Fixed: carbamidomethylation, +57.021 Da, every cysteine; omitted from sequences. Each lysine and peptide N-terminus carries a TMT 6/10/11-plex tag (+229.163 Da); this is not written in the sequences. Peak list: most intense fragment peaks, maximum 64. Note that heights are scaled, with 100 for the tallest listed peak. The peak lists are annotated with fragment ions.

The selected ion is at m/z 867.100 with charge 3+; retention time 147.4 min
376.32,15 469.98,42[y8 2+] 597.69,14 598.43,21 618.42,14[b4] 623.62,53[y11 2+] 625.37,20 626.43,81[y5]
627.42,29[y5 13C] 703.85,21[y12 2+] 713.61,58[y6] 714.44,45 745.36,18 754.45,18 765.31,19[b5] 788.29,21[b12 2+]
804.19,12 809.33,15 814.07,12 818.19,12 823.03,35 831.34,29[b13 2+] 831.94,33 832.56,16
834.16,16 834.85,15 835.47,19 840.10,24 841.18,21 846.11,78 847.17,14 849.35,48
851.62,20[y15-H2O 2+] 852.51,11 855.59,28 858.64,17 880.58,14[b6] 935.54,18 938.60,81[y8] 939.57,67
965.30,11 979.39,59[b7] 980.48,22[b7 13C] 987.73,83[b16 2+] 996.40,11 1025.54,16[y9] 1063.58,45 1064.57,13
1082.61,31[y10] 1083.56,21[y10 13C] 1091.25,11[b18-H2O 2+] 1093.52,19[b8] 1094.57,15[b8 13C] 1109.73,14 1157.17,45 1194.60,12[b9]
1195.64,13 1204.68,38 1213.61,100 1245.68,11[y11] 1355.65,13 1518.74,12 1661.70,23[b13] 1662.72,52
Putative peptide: M[+15.9949]AGIFDVNTCYGSPQSPQLIR - 99%
Elemental formula: C110[13C]4H180N29[15N]O35S2 | Calculated monoisotopic mass: 2598.2773 Da | Matched intensity: 44% | Bond coverage: 12 of 20 | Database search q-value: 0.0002 | Protein: Nucleoporin NDC1 (NDC1, Q9BTX1) | Location: 459-479 | Observed mass: 2598.278 Da | Residues whose order the peaks leave open: M1-I4, P14-Q15, P17-R21

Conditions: The sample material stems from Homo sapiens. Recorded for this sample: run type: fraction series; strain: Jurkat; material: cells; health: T-cell acute lymphoblastic leukemia cell line; time: 4 hours; tmt channels: vehicle (DMSO) x3, ALV1 1 µM, ALV2 1 µM; fraction: 9. Cleavage enzyme: trypsin. The peptide ions were fragmented by CID; the mass spectrometer was Orbitrap Fusion Lumos. Fragment m/z values are accurate only to about 0.5.